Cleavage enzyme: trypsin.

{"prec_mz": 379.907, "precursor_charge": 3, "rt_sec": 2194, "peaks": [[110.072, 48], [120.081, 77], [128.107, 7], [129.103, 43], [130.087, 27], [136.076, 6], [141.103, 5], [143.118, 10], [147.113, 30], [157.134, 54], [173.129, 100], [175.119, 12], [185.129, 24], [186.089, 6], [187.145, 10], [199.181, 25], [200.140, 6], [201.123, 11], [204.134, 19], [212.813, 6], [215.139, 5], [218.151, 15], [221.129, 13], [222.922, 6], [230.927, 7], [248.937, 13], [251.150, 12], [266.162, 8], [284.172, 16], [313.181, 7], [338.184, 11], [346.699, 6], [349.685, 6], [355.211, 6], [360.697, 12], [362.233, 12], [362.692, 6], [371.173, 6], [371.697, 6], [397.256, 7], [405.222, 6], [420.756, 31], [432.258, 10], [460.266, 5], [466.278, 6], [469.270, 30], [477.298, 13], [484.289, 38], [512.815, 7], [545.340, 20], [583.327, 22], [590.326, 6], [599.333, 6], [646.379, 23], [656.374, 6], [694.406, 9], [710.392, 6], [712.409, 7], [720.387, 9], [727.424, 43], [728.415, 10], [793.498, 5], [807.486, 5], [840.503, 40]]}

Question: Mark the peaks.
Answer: y_1 +K 147.113, y_2 +G 204.134, y_7 727.424, y_8 +I 840.503, y_8++ 420.756, y_9++ +I 477.298, y_10++ +A 512.815, b_2 +IA 185.129, y_1-H2O 129.103, y_1-NH3 130.087, y_7-NH3 710.392, a_2 157.134

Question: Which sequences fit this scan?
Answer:
1. IAIIGRPNVGK, 0.99